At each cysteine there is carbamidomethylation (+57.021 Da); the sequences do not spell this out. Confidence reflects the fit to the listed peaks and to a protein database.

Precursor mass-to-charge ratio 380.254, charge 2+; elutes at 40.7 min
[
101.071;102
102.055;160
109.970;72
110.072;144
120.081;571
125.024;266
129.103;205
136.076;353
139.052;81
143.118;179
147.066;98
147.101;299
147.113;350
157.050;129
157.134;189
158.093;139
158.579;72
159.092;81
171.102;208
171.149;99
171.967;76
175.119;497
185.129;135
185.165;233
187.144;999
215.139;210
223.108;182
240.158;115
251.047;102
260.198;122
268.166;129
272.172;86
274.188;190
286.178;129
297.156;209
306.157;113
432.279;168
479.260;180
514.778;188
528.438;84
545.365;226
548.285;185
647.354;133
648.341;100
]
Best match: TLIATLK - high, 90%
Mods: none | Intensity explained: 30% | Taxon: Chlamydomonas reinhardtii | Stretches of unproven order: T1-L2, A4-T5
Peaks accounted for: 129.10 is y1-18, 147.11 is y1, 187.14 is a2, 215.14 is b2, 260.20 is y2, 268.17 is internal-IAT-18, 286.18 is internal-IAT, 432.28 is y4, 545.37 is y5

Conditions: Sample from Chlamydomonas reinhardtii. Sample conditions: strain: 21gr (CC-1690, mt+); genotype: wild type; material: cilia. Protease: trypsin. The spectra come from Q Exactive HF, and fragmentation was by HCD.